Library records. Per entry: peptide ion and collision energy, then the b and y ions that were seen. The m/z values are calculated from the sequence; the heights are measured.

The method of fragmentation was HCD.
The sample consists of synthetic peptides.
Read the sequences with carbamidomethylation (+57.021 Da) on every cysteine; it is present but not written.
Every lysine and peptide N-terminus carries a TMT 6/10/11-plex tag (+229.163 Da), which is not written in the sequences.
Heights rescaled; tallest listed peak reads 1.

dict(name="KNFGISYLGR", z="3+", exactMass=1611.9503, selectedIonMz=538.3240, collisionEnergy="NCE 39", peaks=[(175.119,0.69,"y1"),(232.140,0.08,"y2"),(294.218,0.17,"b1 2+"),(345.224,0.07,"y3"),(351.239,0.23,"b2 2+"),(424.773,0.20,"b3 2+"),(453.284,0.48,"b4 2+"),(508.288,0.09,"y4"),(509.826,0.35,"b5 2+"),(553.342,1.00,"b6 2+"),(587.428,0.03,"b1"),(595.320,0.25,"y5"),(634.874,0.36,"b7 2+"),(691.416,0.14,"b8 2+"),(701.471,0.02,"b2"),(708.404,0.07,"y6"),(719.927,0.23,"b9 2+"),(765.425,0.22,"y7"),(905.561,0.02,"b4"),(912.494,0.07,"y8"),(1026.537,0.12,"y9"),(1105.677,0.02,"b6")])

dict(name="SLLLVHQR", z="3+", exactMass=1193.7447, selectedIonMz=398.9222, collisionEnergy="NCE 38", peaks=[(175.119,0.32,"y1"),(220.622,0.27,"y3 2+"),(270.156,0.03,"y4 2+"),(303.178,0.25,"y2"),(317.202,0.37,"b1"),(430.286,1.00,"b2"),(440.236,0.57,"y3"),(539.305,0.34,"y4"),(543.370,0.86,"b3"),(652.389,0.13,"y5"),(656.454,0.23,"b4"),(755.523,0.02,"b5"),(765.473,0.01,"y6")])

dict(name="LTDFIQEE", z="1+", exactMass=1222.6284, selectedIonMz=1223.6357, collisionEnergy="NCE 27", peaks=[(148.060,0.01,"y1"),(343.254,0.13,"b1"),(405.162,0.03,"y3"),(444.302,0.13,"b2"),(559.329,0.72,"b3"),(706.397,0.61,"b4"),(819.481,1.00,"b5"),(881.389,0.02,"y7"),(947.540,0.66,"b6"),(1076.583,0.77,"b7")])

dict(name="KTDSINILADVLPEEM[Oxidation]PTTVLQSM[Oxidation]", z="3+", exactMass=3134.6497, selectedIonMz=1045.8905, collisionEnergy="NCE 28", peaks=[(166.053,0.13,"y1"),(253.085,0.33,"y2"),(381.144,0.10,"y3"),(494.228,0.17,"y4"),(559.335,0.07,"b6 2+"),(593.296,0.03,"y5"),(615.877,0.13,"b7 2+"),(672.419,0.20,"b8 2+"),(707.937,0.17,"b9 2+"),(765.451,0.97,"b10 2+"),(803.503,0.07,"b3"),(814.985,1.00,"b11 2+"),(871.527,0.97,"b12 2+"),(892.444,0.13,"y8"),(984.575,0.03,"b14 2+"),(1049.096,0.07,"b15 2+"),(1122.614,0.20,"b16 2+"),(1378.264,0.07,"b21 2+"),(1394.618,0.17,"y12"),(1742.046,0.07,"b12")])